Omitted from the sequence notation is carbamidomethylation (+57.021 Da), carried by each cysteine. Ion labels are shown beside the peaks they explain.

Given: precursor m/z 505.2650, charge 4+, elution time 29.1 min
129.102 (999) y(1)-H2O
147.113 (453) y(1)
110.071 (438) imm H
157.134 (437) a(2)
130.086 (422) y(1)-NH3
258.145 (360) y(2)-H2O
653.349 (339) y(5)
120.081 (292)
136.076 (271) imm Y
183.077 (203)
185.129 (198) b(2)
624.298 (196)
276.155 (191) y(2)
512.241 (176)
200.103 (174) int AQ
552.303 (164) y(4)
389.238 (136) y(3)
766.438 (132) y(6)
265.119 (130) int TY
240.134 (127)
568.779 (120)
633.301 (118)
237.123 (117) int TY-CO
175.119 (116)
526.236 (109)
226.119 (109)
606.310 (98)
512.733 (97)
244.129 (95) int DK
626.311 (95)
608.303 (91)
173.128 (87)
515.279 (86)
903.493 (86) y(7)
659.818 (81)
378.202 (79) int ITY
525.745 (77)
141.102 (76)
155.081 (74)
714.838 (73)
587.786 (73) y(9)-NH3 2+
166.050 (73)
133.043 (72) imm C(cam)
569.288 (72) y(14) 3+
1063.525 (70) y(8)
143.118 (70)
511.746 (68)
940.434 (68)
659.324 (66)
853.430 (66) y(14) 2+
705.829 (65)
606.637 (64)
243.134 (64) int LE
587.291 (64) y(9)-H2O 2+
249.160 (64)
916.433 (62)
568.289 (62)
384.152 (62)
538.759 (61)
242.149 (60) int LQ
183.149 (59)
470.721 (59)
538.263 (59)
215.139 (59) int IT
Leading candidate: LAQGTDKLQCHITYLEK
Conf.: near certain, 99%
Other contenders: none in contention
PTMs: only the fixed ones
Calculated monoisotopic mass: 2017.0303 Da
Mass error: +0.3 ppm
Precursor neutral mass: 2017.031 Da
Residues whose order the peaks leave open: L1-A2, G4-Q9

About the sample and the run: Sample details: run type: standard. Fragmentation was done with HCD. Origin: chemical peptide synthesis.